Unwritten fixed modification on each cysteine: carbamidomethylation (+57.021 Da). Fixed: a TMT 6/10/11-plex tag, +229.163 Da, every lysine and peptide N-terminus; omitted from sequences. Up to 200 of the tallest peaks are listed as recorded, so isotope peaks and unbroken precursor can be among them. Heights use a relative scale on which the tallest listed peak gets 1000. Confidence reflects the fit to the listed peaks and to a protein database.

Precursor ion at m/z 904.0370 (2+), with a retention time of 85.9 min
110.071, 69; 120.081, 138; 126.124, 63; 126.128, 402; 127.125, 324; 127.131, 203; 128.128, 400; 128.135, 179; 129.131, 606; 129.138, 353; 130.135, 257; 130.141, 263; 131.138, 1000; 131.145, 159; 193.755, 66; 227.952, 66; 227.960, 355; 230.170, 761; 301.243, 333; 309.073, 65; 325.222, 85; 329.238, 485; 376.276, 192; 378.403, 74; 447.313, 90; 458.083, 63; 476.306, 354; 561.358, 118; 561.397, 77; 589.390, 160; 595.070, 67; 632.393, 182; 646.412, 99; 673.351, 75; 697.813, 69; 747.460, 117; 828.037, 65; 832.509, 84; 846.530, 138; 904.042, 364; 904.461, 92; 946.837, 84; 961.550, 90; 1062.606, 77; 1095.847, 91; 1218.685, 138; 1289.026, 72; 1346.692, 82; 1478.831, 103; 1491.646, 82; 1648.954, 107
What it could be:
  VFIGTVESIANAK - high, 99%
Modifications: only the fixed ones
Molecular formula: C77[13C]8H141N17[15N]2O23
Precursor mass error: -3.4 ppm
Share of listed intensity explained: 83%
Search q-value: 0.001
Protein's organism: Drosophila melanogaster
Measured neutral mass: 1806.059 Da
Fragment annotation:
120.081 → immonium F
126.124 → reporter
126.128 → reporter
127.125 → reporter
127.131 → reporter
128.128 → reporter
128.135 → reporter
129.131 → reporter
129.138 → reporter
130.135 → reporter
130.141 → reporter
131.138 → reporter
131.145 → reporter
230.170 → tag ion
301.243 → a1
329.238 → b1
376.276 → y1
447.313 → y2
476.306 → b2
561.358 → y3
561.397 → a3
589.390 → b3
632.393 → y4
646.412 → b4
747.460 → b5
832.509 → y6
846.530 → b6
904.042 → p++
961.550 → y7
1062.606 → b8
1218.685 → y10
1478.831 → y12

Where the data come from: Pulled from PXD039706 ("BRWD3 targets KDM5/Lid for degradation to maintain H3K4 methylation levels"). The sample comes from Drosophila melanogaster. Experimental condition: material: embryos; time: 18-24 h after egg laying; extract: anti-HA immunoprecipitation; mixed conditions: BRWD3-HA IP and Oregon-R control IP, 3 replicates each. The proteins had been digested by trypsin. Data were collected with HCD fragmentation on Orbitrap Fusion.